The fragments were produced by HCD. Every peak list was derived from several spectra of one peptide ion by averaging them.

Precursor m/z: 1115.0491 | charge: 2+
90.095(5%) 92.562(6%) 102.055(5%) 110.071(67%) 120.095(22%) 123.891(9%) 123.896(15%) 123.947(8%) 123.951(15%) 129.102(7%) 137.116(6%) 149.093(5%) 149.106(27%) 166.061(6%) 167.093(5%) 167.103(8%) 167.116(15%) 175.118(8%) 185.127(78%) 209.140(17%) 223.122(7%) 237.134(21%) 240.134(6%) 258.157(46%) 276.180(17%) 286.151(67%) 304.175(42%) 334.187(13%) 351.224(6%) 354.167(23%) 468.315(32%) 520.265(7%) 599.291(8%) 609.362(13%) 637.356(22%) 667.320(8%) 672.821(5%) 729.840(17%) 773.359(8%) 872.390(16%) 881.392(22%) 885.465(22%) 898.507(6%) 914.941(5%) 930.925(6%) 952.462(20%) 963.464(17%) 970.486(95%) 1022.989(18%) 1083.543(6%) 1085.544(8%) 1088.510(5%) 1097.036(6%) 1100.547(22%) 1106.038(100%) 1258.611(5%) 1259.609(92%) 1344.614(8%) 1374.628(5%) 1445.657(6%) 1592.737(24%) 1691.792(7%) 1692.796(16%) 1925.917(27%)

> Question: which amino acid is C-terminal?
R = arginine.

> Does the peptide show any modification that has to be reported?
Yes, the following: a heavy SILAC label on R1 and a heavy SILAC label on R20.

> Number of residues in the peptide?
Residue count: 20.

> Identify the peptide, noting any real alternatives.
R(+10.01)HPHVFADSSAENSSEVLAR(+10.01) (confidence 0.99)

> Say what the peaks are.
102.06 = immonium E, 110.07 = immonium H, 167.12 = y1-H2O, 185.13 = y1, 209.14 = int(HV-CO), 237.13 = int(HV), 276.18 = a2, 304.18 = b2, 334.19 = int(PHV), 468.32 = y4, 599.29 = b11-H2O++, 609.36 = a5, 637.36 = b5, 667.32 = int(PHVFAD), 672.82 = b12++, 729.84 = b13++, 773.36 = b14++, 872.39 = b16-H2O++, 881.39 = b16++, 885.47 = y8, 914.94 = y17++, 930.93 = b17++, 963.46 = y18++, 970.49 = b8, 1022.99 = b19++, 1085.54 = y10, 1106.04 = p-H2O++, 1259.61 = y12, 1374.63 = y13, 1592.74 = y15, 1925.92 = y18

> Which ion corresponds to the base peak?
The peak at m/z 1106.038 belongs to p-H2O++, i.e. the whole peptide after loss of water.

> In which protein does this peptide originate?
Nucleoside triphosphate pyrophosphohydrolase (mazG, P0AEY3), residues 95 to 114.